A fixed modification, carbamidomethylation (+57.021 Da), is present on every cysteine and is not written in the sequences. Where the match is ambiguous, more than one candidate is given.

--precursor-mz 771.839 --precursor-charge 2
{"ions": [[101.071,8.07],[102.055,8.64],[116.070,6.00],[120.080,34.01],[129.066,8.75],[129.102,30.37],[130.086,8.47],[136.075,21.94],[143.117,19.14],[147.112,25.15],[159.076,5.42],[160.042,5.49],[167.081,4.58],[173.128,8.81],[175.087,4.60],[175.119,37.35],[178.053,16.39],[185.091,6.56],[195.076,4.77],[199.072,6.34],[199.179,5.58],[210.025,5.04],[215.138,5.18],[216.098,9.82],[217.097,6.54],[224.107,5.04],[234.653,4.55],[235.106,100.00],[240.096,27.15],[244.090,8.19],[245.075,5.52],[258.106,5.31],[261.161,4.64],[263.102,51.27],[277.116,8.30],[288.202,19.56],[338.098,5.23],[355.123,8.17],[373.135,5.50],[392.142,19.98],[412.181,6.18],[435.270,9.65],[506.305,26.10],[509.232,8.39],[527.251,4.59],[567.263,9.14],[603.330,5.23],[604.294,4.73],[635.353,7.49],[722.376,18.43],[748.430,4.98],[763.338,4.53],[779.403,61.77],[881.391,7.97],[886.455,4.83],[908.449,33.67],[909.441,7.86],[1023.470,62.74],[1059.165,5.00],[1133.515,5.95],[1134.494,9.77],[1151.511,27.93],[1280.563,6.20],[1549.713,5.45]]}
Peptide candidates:
1) DFEQDEGSEAFLR, 0.99
Calculated mass: 1541.6634 Da | Matched intensity: 69% | Bond coverage: 11 of 12 | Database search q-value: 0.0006 | Taxon: Dictyostelium discoideum | Precursor neutral mass: 1541.663 Da | Order taken from the database: D1-F2
Fragment matches: 101.071 -> immonium Q, 102.055 -> immonium E, 120.080 -> immonium F, 175.119 -> y1, 216.098 -> internal QD-CO, 235.106 -> a2, 240.096 -> internal EQ-H2O, 244.090 -> internal QD, 245.075 -> internal DE, 258.106 -> internal EQ, 261.161 -> internal FL, 263.102 -> b2, 277.116 -> internal FE, 288.202 -> y2, 355.123 -> internal EQD-H2O, 373.135 -> internal EQD, 392.142 -> b3, 435.270 -> y3, 506.305 -> y4, 567.263 -> y10-H2O(2+), 635.353 -> y5, 722.376 -> y6, 779.403 -> y7, 908.449 -> y8, 1023.470 -> y9, 1133.515 -> y10-H2O, 1134.494 -> y10-NH3, 1151.511 -> y10, 1280.563 -> y11

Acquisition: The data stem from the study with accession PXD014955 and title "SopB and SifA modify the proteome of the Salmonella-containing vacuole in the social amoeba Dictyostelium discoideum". The study's record names Dictyostelium discoideum and Salmonella enterica subsp. enterica serovar Typhimurium str. 14028S. Sample conditions: fraction: gel slice 4. The enzyme used for digestion was trypsin. For these measurements the instrument was Q Exactive and fragmentation was done by HCD.